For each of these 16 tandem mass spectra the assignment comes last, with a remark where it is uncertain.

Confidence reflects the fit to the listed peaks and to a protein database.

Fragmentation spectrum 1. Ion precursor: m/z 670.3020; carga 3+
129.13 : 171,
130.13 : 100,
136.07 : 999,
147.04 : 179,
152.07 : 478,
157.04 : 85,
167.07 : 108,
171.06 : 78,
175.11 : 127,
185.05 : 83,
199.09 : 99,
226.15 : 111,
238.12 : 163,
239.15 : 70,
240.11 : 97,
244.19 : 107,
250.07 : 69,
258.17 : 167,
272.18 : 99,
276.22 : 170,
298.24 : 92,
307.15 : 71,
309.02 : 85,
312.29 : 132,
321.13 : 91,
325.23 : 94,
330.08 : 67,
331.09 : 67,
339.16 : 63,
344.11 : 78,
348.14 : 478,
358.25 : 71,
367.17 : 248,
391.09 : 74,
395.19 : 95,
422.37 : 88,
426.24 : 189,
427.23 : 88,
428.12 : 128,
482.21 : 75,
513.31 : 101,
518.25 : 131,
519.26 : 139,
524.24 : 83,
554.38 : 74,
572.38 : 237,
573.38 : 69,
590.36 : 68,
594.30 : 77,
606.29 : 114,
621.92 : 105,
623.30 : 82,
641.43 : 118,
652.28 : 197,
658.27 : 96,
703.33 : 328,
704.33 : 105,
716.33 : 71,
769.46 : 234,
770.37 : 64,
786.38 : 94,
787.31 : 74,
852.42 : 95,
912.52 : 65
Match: TPVQSQQPSATT(+79.97)PSGADEK [65%]; TPVQSQQPS(+79.97)ATTPSGADEK [20%]; TPVQSQQPSAT(+79.97)TPSGADEK [10%]
Annotated peaks, taking the likeliest candidate: y1-H2O at 129.13, y1 at 147.04, a2 at 171.06, b2 at 199.09, y2-H2O at 258.17, y2 at 276.22, b3 at 298.24, y3 at 391.09, b4 at 426.24, b5 at 513.31, y5 at 519.26, b11-H2O^2 at 554.38, y11^2 at 572.38, y6 at 606.29, b6-H2O at 623.30, b6 at 641.43, y7 at 703.33, y7 13C at 704.33, b7 at 769.46, b7 13C at 770.37, y8-H3PO4 at 786.38

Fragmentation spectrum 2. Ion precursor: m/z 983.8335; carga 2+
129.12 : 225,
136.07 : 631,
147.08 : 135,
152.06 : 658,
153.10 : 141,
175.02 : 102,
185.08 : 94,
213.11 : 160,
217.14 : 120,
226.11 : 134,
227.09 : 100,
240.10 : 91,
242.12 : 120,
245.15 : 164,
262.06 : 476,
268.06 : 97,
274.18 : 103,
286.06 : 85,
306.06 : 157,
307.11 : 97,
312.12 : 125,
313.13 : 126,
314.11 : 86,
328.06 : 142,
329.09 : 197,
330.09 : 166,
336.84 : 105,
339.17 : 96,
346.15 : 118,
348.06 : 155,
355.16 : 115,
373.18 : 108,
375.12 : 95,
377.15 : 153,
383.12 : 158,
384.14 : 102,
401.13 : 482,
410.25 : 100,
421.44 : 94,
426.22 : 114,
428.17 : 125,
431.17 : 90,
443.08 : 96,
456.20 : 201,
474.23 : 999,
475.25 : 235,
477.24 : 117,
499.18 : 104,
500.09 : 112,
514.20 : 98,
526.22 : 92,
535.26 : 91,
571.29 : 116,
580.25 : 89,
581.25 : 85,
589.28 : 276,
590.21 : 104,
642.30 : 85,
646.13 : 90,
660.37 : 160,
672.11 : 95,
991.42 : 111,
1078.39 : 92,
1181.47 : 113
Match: S(+79.97)DTDMGVCSGTDEDPDDK [75%]; SDT(+79.97)DMGVCSGTDEDPDDK [20%]
Annotated peaks, taking the likeliest candidate: y1-H2O at 129.12, y1 at 147.08, b2-H3PO4 at 185.08, y2-NH3 at 245.15, y2 at 262.06, b3-H3PO4 at 286.06, y3 at 377.15, b4-H3PO4 at 401.13, y4-H2O at 456.20, y4 at 474.23, y4 13C at 475.25, b4 at 499.18, y5 at 589.28, y5 13C at 590.21, y9 at 991.42, y10 at 1078.39, y11 at 1181.47

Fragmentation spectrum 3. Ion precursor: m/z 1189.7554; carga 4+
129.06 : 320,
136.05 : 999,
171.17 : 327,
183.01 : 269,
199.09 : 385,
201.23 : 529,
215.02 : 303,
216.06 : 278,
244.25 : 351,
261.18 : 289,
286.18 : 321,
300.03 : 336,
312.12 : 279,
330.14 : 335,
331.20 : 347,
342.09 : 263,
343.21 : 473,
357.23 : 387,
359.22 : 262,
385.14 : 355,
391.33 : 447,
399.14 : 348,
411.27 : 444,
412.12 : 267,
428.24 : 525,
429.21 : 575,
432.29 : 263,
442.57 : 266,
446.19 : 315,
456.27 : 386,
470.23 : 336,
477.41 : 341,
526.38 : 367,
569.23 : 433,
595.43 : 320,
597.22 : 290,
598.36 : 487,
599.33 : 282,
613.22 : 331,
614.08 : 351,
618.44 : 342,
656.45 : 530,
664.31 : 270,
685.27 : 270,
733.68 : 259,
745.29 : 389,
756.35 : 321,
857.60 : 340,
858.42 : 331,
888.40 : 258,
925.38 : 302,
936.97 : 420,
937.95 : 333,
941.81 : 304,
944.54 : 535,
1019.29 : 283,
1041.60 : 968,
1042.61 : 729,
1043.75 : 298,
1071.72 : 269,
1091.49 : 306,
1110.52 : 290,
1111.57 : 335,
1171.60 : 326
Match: none found

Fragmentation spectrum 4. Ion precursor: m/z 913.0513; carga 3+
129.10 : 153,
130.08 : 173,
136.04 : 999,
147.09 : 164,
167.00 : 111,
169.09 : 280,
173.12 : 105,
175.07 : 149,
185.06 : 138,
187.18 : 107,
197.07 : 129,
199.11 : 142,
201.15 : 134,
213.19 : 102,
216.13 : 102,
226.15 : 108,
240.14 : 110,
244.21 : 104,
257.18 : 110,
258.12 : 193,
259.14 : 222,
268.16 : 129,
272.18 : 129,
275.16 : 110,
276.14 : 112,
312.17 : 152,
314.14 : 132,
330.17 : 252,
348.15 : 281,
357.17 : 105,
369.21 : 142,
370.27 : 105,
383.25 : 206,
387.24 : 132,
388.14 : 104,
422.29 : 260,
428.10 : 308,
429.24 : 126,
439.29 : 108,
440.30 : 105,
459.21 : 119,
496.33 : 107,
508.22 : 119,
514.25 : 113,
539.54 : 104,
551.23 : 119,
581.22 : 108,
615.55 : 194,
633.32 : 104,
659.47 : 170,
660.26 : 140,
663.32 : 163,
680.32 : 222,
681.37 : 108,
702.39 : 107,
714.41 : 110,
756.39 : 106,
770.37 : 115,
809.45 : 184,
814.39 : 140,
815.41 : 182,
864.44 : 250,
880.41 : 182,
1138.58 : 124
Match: no confident match

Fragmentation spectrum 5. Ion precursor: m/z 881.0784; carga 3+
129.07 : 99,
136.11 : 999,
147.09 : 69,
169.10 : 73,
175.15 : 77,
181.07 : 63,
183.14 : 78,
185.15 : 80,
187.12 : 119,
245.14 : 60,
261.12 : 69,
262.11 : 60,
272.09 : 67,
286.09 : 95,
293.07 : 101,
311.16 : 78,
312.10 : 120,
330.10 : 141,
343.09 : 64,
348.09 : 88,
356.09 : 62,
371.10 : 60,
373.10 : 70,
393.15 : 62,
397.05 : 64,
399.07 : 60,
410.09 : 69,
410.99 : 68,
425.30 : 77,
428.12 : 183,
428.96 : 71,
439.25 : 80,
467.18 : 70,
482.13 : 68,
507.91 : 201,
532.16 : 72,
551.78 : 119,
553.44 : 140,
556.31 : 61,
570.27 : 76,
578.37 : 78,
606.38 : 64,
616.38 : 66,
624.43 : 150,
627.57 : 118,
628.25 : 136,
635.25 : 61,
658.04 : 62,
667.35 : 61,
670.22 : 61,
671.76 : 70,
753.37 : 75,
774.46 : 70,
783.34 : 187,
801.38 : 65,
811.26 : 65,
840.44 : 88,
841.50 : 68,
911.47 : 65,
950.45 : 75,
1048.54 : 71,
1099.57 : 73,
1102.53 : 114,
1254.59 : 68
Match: S(+79.97)PEEGLQGAVPSFYTSASEAPIAPR [50%]; SPEEGLQGAVPS(+79.97)FYTSASEAPIAPR [20%]; SPEEGLQGAVPSFY(+79.97)TSASEAPIAPR [10%]; SPEEGLQGAVPSFYTS(+79.97)ASEAPIAPR [10%]
Annotated peaks, taking the likeliest candidate: immonium Y at 136.11, y1 at 175.15, y2 at 272.09, y3 at 343.09, b4-H3PO4 at 425.30, y4-NH3 at 439.25, b5-H3PO4 at 482.13, y5 at 553.44, y6-H2O at 606.38, y6 at 624.43, y7 at 753.37, y8 at 840.44, y9 at 911.47, b10-H3PO4 at 950.45, b10 at 1048.54, y11 at 1099.57

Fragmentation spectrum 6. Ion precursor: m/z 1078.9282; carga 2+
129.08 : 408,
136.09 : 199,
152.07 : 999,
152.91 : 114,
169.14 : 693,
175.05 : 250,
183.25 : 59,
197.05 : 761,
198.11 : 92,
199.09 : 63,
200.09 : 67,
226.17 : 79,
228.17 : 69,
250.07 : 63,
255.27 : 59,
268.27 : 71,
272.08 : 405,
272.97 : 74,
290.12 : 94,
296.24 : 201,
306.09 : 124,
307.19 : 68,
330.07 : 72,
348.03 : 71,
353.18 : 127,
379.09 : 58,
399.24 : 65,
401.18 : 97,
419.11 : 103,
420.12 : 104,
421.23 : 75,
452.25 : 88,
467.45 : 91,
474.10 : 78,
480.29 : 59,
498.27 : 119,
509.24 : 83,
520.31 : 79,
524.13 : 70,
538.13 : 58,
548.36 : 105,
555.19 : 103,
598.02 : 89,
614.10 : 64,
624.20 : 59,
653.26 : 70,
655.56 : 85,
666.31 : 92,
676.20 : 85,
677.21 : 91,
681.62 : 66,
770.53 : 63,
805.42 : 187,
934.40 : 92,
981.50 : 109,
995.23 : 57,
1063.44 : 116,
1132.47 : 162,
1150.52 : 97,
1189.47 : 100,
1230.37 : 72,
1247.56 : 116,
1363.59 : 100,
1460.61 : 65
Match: AKPVVSDDDS(+79.97)EEEQEEDR [80%]; AKPVVS(+79.97)DDDSEEEQEEDR [15%]
Annotated peaks, taking the likeliest candidate: y1 at 175.05, b2-NH3 at 183.25, b2 at 200.09, y2-H2O at 272.08, y2 at 290.12, b4-NH3 at 379.09, y3-H2O at 401.18, y3 at 419.11, a5 at 467.45, y4 at 548.36, y10-H3PO4^2 at 624.20, y5 at 676.20, y6 at 805.42, y7 at 934.40, y8 at 1063.44, y9-H3PO4 at 1132.47, y9 at 1230.37, y10-H3PO4 at 1247.56, y11 at 1460.61

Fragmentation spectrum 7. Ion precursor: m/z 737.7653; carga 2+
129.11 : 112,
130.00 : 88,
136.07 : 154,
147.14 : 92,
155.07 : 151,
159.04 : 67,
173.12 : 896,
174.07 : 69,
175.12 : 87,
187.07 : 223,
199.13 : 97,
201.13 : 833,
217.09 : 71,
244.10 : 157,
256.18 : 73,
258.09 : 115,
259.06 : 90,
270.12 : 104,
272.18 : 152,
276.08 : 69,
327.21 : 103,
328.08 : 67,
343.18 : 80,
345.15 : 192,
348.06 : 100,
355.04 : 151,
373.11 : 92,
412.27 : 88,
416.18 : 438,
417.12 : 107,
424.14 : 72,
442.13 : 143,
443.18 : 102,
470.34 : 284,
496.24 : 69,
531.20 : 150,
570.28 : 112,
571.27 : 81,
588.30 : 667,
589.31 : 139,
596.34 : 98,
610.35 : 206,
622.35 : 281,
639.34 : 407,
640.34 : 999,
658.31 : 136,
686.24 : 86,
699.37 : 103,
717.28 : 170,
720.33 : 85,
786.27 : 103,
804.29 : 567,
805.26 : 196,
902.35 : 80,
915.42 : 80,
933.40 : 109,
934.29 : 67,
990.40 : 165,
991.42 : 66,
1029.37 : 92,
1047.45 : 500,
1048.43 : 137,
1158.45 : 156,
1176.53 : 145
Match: not identified

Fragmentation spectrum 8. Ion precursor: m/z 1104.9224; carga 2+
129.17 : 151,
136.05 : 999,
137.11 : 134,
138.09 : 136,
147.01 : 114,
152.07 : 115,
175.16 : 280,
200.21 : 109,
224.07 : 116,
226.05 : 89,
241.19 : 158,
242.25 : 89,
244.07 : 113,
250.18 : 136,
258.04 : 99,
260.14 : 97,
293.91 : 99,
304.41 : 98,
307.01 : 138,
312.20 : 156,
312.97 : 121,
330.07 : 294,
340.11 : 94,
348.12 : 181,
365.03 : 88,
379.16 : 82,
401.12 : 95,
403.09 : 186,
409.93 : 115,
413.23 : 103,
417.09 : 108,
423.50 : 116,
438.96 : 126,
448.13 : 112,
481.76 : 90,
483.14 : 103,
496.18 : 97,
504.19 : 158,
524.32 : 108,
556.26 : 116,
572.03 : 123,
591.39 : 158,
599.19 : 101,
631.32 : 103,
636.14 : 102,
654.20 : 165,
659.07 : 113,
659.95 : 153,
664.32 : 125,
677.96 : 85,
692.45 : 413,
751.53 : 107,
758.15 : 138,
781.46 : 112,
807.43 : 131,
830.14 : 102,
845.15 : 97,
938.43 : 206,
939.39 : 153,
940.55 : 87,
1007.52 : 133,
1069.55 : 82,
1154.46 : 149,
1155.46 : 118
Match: AQSNGSGNGS(+79.97)DSEMDTSSLER [45%]; AQSNGS(+79.97)GNGSDSEMDTSSLER [40%]; AQS(+79.97)NGSGNGSDSEMDTSSLER [10%]
Annotated peaks, taking the likeliest candidate: y1 at 175.16, b2 at 200.21, b4 at 401.12, y3 at 417.09, y4 at 504.19, y5 at 591.39, y6 at 692.45, y7 at 807.43, y8 at 938.43, y8 13C at 939.39, y20^2 at 1069.55, y10 at 1154.46, y10 13C at 1155.46

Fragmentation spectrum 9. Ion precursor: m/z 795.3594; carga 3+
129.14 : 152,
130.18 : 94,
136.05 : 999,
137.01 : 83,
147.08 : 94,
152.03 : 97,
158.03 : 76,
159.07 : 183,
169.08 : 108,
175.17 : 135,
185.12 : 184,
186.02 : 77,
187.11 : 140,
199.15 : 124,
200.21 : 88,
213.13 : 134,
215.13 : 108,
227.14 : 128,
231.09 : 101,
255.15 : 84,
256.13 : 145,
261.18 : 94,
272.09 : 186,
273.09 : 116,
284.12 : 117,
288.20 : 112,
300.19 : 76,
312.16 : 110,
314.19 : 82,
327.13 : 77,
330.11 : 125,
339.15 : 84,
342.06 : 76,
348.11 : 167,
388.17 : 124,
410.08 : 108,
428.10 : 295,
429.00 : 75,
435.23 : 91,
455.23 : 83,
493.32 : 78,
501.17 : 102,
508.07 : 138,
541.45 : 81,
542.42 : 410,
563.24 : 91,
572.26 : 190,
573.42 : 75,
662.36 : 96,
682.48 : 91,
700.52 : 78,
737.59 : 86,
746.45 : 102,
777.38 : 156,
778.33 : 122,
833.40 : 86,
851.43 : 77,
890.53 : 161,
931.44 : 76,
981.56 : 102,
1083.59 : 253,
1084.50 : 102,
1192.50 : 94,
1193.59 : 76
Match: no reliable match

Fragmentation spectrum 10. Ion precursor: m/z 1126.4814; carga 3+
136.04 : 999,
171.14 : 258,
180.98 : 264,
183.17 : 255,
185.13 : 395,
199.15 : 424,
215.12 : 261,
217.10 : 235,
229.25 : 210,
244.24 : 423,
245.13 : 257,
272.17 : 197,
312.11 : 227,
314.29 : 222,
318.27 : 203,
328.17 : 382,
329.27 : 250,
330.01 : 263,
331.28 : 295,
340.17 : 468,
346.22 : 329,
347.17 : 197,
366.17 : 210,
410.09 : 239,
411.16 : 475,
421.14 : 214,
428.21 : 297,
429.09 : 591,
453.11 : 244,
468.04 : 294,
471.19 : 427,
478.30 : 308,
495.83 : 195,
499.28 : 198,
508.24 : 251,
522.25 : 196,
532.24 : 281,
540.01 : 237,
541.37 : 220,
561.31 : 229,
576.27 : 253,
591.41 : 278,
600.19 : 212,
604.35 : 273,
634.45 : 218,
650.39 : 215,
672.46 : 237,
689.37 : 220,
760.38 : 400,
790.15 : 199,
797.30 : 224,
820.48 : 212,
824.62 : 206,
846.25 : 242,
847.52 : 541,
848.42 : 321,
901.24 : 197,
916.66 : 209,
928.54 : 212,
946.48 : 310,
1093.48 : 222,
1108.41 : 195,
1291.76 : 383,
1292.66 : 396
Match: not identified

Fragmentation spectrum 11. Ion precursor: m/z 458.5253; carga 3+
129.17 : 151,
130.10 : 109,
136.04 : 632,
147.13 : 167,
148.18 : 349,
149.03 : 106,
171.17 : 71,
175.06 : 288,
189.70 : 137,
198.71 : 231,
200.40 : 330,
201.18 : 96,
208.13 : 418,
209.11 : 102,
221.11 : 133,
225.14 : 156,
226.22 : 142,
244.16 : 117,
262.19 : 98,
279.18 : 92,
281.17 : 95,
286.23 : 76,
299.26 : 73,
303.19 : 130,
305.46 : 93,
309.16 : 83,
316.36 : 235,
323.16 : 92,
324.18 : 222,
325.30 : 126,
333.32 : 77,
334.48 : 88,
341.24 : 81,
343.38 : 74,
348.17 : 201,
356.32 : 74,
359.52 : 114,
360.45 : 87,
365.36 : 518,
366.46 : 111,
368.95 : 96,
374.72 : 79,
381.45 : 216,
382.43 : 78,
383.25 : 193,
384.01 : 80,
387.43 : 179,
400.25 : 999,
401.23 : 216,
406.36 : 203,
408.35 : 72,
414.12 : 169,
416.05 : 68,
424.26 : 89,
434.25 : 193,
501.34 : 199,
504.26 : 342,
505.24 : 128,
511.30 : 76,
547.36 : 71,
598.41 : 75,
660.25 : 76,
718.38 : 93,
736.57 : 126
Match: RS(+79.97)PTSS(+79.97)PTPQR [30%]; RSPTSS(+79.97)PT(+79.97)PQR [20%]; RSPTS(+79.97)S(+79.97)PTPQR [15%]; RSPT(+79.97)SS(+79.97)PTPQR [10%]
Annotated peaks, taking the likeliest candidate: a1 at 129.17, y1 at 175.06, y2-NH3 at 286.23, y2 at 303.19, b5^2 at 305.46, b3-H3PO4 at 323.16, b2 at 324.18, y6^2 or y3-NH3 at 383.25, y3 at 400.25, y3 13C at 401.23, b4-H3PO4 at 424.26, y4 at 501.34, b4-H2O at 504.26, b4-H2O 13C at 505.24, b5-H3PO4 at 511.30, y5 at 598.41

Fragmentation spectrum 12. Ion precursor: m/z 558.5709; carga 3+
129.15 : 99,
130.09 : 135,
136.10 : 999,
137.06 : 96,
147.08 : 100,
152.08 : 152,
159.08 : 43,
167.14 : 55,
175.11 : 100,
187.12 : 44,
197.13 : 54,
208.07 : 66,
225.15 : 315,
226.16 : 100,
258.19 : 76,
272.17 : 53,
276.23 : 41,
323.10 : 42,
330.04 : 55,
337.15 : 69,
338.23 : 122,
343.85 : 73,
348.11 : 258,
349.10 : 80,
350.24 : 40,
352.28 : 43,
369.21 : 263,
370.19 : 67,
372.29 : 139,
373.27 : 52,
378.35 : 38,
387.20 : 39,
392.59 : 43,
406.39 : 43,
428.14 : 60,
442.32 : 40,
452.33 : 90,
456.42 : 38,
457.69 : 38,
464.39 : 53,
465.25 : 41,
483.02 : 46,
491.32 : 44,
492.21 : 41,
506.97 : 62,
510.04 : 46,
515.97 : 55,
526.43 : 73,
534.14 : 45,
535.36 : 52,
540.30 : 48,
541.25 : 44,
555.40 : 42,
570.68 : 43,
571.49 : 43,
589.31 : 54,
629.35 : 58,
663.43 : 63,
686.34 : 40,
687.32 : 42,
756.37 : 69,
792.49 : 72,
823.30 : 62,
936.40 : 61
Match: SHIAQWS(+79.97)PHT(+79.97)PPR [99%]
Annotated peaks: immonium W at 159.08, y1 at 175.11, a2 at 197.13, b2 at 225.15, y2 at 272.17, b3 at 338.23, y3 at 369.21, y3 13C at 370.19, y4-H3PO4 at 452.33, y5-H3PO4 at 589.31, y6-H3PO4 at 686.34, y5 at 687.32, b7-H3PO4 at 792.49

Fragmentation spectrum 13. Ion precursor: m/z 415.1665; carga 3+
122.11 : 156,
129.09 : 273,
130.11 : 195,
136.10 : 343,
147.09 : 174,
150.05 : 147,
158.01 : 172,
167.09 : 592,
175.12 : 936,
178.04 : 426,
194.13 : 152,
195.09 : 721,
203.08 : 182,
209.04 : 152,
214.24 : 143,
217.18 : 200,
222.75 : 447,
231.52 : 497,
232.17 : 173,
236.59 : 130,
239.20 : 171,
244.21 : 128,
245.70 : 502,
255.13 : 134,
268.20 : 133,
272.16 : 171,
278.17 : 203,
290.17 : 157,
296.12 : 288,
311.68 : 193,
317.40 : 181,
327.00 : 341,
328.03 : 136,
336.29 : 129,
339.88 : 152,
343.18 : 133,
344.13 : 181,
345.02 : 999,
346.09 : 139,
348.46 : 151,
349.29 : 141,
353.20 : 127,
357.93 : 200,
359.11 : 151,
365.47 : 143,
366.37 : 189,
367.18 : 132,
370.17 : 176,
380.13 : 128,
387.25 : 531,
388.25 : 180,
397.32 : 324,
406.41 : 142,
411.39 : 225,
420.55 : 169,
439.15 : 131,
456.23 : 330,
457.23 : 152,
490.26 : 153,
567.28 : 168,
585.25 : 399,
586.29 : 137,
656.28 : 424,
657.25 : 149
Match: GHTGHAES(+79.97)PDR [98%]
Annotated peaks: a2 at 167.09, y1 at 175.12, b2 at 195.09, b5^2 at 245.70, a3 at 268.20, y2-H2O or b6-H2O^2 at 272.16, y2 at 290.17, b3 at 296.12, b4 at 353.20, y3 at 387.25, y3 13C at 388.25, y7-H3PO4^2 at 397.32, y4-H3PO4 at 456.23, b5 at 490.26

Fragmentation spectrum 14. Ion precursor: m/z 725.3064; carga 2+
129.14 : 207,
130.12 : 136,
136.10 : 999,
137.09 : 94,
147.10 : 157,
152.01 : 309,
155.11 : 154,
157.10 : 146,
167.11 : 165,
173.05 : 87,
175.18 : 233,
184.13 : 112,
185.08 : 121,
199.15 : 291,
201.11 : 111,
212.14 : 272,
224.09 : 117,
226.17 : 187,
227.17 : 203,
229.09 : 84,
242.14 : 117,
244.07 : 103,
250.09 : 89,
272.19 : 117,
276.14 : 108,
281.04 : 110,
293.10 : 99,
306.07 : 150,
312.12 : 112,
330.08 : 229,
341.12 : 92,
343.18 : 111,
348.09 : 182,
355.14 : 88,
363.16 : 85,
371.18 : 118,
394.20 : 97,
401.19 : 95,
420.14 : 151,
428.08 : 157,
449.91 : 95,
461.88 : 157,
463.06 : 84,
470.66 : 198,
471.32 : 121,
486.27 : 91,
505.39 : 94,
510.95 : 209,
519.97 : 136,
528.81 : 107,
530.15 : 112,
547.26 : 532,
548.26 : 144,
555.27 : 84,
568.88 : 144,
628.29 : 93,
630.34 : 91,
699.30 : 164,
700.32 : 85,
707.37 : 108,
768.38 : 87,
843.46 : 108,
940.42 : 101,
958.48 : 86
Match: unassigned

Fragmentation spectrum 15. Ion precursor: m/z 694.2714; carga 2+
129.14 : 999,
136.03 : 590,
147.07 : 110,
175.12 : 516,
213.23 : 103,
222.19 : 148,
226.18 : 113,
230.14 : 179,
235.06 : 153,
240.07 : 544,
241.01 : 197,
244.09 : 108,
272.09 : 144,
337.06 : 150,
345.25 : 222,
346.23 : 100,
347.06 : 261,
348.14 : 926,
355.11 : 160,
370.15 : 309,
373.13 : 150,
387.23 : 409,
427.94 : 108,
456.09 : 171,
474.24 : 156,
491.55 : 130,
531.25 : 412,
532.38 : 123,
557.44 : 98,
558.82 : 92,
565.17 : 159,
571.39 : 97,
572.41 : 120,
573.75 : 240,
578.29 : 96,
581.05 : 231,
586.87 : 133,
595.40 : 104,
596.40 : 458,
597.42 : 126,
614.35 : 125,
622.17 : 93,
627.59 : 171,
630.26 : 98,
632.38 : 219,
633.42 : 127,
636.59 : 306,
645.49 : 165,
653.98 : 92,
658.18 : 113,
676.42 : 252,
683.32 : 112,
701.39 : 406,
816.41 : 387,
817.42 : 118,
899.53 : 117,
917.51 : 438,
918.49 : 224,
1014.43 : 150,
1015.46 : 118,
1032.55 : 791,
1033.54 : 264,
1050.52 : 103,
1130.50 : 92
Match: EKDTDST(+79.97)GSPDR [45%]; EKDTDS(+79.97)TGSPDR [45%]; EKDTDSTGS(+79.97)PDR [10%]
Annotated peaks, taking the likeliest candidate: y1 at 175.12, a2 at 230.14, b2-H2O at 240.07, y2-H2O at 272.09, a3 at 345.25, b3-H2O at 355.11, b3 at 373.13, y3 at 387.23, b4-H2O or y4-H2O at 456.09, y4 or b4 at 474.24, y5 at 531.25, y5 13C at 532.38, b5-H2O at 571.39, y6-H3PO4 at 614.35, prec-H3PO4^2 at 645.49, b6-H2O at 658.18, b6 at 676.42, y7-H3PO4 at 701.39, y8-H3PO4 or b8-H3PO4 at 816.41, y9-H3PO4 at 917.51, y9-H3PO4 13C at 918.49, y10-H3PO4 at 1032.55, y10-H3PO4 13C at 1033.54, y10 at 1130.50

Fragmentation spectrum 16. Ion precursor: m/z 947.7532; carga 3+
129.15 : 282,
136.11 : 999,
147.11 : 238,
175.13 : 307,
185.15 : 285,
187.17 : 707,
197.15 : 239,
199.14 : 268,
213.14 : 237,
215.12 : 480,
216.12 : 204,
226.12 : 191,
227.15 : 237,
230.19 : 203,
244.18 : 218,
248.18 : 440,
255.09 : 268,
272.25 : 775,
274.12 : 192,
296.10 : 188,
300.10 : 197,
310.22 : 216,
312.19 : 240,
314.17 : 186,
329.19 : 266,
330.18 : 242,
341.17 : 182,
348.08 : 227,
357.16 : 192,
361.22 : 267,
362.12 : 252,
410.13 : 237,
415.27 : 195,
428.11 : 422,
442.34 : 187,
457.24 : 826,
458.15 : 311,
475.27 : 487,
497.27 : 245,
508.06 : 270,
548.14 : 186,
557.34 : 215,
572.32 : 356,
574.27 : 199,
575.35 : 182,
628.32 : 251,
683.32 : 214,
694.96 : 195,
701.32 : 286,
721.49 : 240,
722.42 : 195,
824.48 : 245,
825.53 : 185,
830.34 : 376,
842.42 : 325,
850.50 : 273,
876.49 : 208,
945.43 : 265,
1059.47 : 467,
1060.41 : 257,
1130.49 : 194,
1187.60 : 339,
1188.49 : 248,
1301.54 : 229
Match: LTLSGSDS(+79.97)VILGDTTNGANDEEDGQPR [40%]; LTLSGS(+79.97)DSVILGDTTNGANDEEDGQPR [35%]; LTLS(+79.97)GSDSVILGDTTNGANDEEDGQPR [10%]; LTLSGSDSVILGDTT(+79.97)NGANDEEDGQPR [5%]
Annotated peaks, taking the likeliest candidate: y1 at 175.13, a2 at 187.17, b2-H2O at 197.15, b2 at 215.12, y2 at 272.25, b3-H2O at 310.22, b4 at 415.27, y4 at 457.24, y4 13C at 458.15, y5 at 572.32, y6-H2O at 683.32, y6 at 701.32, y7 at 830.34, b9-H3PO4 at 842.42, y8 at 945.43, y9 at 1059.47, y9 13C at 1060.41, y10 at 1130.49, y11 at 1187.60, y11 13C at 1188.49, y12 at 1301.54

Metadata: The sample comes from Mus musculus. Instrument | Orbitrap Fusion Lumos. The fragment scans are low resolution (about ±0.5 m/z).